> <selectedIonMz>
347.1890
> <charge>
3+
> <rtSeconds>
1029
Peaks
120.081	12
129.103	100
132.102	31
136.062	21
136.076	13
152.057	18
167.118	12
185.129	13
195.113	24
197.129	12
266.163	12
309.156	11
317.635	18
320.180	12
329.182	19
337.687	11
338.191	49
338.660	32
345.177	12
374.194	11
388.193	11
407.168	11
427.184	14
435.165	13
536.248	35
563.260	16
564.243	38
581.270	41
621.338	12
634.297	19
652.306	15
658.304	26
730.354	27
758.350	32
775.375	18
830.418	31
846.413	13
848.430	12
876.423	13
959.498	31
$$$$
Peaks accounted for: 132.102 is y1, 329.182 is b3, 581.270 is b5, 427.184 is b4-NH3, 563.260 is b5-H2O, 564.243 is b5-NH3
Putative peptide: KEADHKAQL (prob. 90%)
Modified residues: none
Molecular formula: C44H74N14O15
Precursor mass error: -0.6 ppm
Cleavages seen: 3 of 8
Protein: GRIP1-associated protein 1 (GRIPAP1, Q4V328)
Protein positions: 267-275
Observed mass: 1038.545 Da
Order taken from the database: K1-A3, D4-H5, K6-Q8

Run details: The sample material stems from Homo sapiens. Sample conditions: material: lung tumor tissue; clinical group: non-small cell lung carcinoma; extract: MHC class I immunoprecipitation (W6/32), eluted peptides. These peptides were analyzed without prior protease digestion. Run on orbitrap.